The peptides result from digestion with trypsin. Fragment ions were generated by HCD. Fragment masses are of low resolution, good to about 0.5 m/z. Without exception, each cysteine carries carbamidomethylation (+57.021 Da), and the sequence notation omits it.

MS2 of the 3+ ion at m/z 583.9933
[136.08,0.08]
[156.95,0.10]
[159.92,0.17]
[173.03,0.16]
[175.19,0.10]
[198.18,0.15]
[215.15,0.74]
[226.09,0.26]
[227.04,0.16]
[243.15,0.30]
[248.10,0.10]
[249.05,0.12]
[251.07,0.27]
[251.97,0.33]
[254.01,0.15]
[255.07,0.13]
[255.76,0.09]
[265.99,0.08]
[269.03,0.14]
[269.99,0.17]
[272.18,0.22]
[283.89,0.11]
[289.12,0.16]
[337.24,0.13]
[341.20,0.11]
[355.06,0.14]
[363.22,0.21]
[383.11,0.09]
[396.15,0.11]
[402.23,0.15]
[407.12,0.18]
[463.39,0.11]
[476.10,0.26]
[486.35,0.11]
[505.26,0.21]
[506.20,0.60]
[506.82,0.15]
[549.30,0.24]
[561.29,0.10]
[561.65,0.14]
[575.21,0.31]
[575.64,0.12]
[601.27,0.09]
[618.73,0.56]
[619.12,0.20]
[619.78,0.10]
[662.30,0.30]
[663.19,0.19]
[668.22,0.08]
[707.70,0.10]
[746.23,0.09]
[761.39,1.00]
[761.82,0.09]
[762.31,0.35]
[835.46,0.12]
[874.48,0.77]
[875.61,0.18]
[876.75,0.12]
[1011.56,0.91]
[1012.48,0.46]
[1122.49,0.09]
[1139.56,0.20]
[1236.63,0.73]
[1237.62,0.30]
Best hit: IEDGVPQHLVLFLGGR (confidence 99%)
Molecular formula: C80H128N22O22; Share of listed intensity explained: 54%; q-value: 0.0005; Neutral mass: 1748.958 Da
Matched peaks:
[136.08,0.08] ?
[156.95,0.10] ?
[159.92,0.17] ?
[173.03,0.16] ?
[175.19,0.10] y1
[198.18,0.15] ?
[215.15,0.74] a2
[226.09,0.26] ?
[227.04,0.16] ?
[243.15,0.30] b2
[248.10,0.10] ?
[249.05,0.12] ?
[251.07,0.27] ?
[251.97,0.33] ?
[254.01,0.15] ?
[255.07,0.13] ?
[255.76,0.09] ?
[265.99,0.08] ?
[269.03,0.14] ?
[269.99,0.17] ?
[272.18,0.22] ?
[283.89,0.11] ?
[289.12,0.16] y3
[337.24,0.13] ?
[341.20,0.11] ?
[355.06,0.14] ?
[363.22,0.21] ?
[383.11,0.09] ?
[396.15,0.11] ?
[402.23,0.15] y4
[407.12,0.18] ?
[463.39,0.11] ?
[476.10,0.26] ?
[486.35,0.11] b9-H2O++
[505.26,0.21] ?
[506.20,0.60] y9++
[506.82,0.15] ?
[549.30,0.24] y5
[561.29,0.10] ?
[561.65,0.14] ?
[575.21,0.31] ?
[575.64,0.12] ?
[601.27,0.09] b11++
[618.73,0.56] y11++
[619.12,0.20] ?
[619.78,0.10] ?
[662.30,0.30] y6
[663.19,0.19] ?
[668.22,0.08] y12++
[707.70,0.10] ?
[746.23,0.09] ?
[761.39,1.00] y7
[761.82,0.09] ?
[762.31,0.35] ?
[835.46,0.12] ?
[874.48,0.77] y8
[875.61,0.18] y8 M+1
[876.75,0.12] ?
[1011.56,0.91] y9
[1012.48,0.46] y9 M+1
[1122.49,0.09] ?
[1139.56,0.20] y10
[1236.63,0.73] y11
[1237.62,0.30] y11 M+1